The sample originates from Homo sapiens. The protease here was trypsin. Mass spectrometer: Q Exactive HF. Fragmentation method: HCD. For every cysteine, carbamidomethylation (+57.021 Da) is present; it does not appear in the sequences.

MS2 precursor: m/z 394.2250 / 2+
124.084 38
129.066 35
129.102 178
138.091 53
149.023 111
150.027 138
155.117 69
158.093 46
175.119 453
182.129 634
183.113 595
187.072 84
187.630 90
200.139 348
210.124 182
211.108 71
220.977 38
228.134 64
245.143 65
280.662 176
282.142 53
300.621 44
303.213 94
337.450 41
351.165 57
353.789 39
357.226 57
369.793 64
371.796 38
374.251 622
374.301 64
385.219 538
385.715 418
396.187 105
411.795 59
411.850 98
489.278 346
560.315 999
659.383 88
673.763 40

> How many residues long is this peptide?
7 residues in total.

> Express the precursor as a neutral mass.
By the relation M = (m/z − 1.00728) × 2, M is 786.435 Da.

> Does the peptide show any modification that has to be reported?
No, none.

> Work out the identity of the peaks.
mz,ion
158.093,y1-NH3
175.119,y1
187.072,int. AD
200.139,a2
210.124,b2-H2O
211.108,b2-NH3
228.134,b2
245.143,y4²⁺
280.662,y5²⁺
282.142,b3-NH3
303.213,y2
357.226,y3-NH3
374.251,y3
385.219,parent-H2O²⁺
385.715,parent-NH3²⁺
396.187,b4-H2O
489.278,y4
560.315,y5
659.383,y6

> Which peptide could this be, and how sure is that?
QVADAKR
Chance of being right: 0.99